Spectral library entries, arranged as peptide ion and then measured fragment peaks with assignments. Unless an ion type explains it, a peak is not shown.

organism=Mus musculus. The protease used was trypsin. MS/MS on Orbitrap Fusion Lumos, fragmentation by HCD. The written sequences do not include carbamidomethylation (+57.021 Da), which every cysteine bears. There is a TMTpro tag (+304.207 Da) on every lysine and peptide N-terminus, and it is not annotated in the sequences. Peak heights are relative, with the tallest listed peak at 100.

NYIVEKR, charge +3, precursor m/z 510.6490
136.076; 28% "imm(Y)"
175.119; 100% "y1"
304.214; 79% "y2^2"
419.257; 51% "b1"
554.327; 22% "a2"
582.320; 87% "b2"
695.405; 54% "b3"
794.472; 28% "b4"
818.506; 23% "y4-NH3"
923.516; 28% "b5"
Assignment confidence: almost certain

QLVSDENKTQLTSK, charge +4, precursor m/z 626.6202
102.055; 7% "imm(E)"
203.066; 6% "int(SD)"
230.114; 12% "int(TQ)"
245.077; 8% "int(DE)"
305.215; 29% "tag ion"
332.109; 6% "int(SDE)"
433.273; 58% "b1"
451.320; 51% "y1"
518.361; 7% "a2"
538.352; 64% "y2"
546.357; 100% "b2"
639.400; 76% "y3"
645.426; 58% "b3"
732.460; 16% "b4"
752.485; 38% "y4"
761.940; 32% "b8^2"
803.459; 10% "b9-H2O^2"
812.463; 13% "b9^2"
847.485; 28% "b5"
876.494; 17% "b10^2"
880.544; 7% "y5"
976.527; 14% "b6"
981.589; 7% "y6"
Assignment confidence: almost certain